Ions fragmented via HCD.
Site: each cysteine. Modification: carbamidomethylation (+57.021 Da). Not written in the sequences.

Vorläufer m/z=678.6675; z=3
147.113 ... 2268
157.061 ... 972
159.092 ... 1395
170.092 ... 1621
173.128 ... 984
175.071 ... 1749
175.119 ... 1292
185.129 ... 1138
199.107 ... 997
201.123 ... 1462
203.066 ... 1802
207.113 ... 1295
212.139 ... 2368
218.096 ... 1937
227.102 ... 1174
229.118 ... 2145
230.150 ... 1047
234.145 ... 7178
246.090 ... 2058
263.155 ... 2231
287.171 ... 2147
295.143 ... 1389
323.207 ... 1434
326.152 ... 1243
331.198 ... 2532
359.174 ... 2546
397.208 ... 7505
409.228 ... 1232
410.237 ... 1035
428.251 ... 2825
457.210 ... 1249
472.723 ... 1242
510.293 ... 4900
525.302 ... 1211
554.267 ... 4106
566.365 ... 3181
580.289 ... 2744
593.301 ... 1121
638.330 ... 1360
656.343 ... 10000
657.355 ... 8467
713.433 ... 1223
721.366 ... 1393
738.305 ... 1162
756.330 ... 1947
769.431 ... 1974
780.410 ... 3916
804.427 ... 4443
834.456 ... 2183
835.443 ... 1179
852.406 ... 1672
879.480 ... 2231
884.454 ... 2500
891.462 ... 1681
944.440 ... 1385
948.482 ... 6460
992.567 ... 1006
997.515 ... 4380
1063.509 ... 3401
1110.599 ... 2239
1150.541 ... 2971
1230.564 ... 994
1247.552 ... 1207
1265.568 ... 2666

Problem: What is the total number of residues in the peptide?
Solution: 18 residues.

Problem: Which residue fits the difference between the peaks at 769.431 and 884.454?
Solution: The gap equals 115.023 and corresponds to aspartate (D), which has a residue mass of 115.027.

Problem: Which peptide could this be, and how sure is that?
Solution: KTTPPMLDSDGSFFLYSK
Estimated probability: 99%

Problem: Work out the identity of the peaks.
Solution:
147.113,y1
234.145,y2
397.208,y3
199.107,y3²⁺
510.293,y4
657.355,y5
804.427,y6
891.462,y7
948.482,y8
1063.509,y9
1150.541,y10
1265.568,y11
852.406,y15²⁺
230.150,b2
331.198,b3
428.251,b4
525.302,b5
263.155,b5²⁺
656.343,b6
769.431,b7
884.454,b8
1230.564,b12
944.440,b17²⁺
1247.552,y11-H2O
212.139,b2-H2O
410.237,b4-H2O
638.330,b6-H2O
175.071,int. DS-CO
201.123,int. LD-CO
203.066,int. DS
229.118,int. LD
295.143,int. FF
326.152,int. PPM
457.210,int. PMLD
554.267,int. PPMLD

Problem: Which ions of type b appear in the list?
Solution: b2, b3, b4, b5, b6, b7, b8, b12 and b17.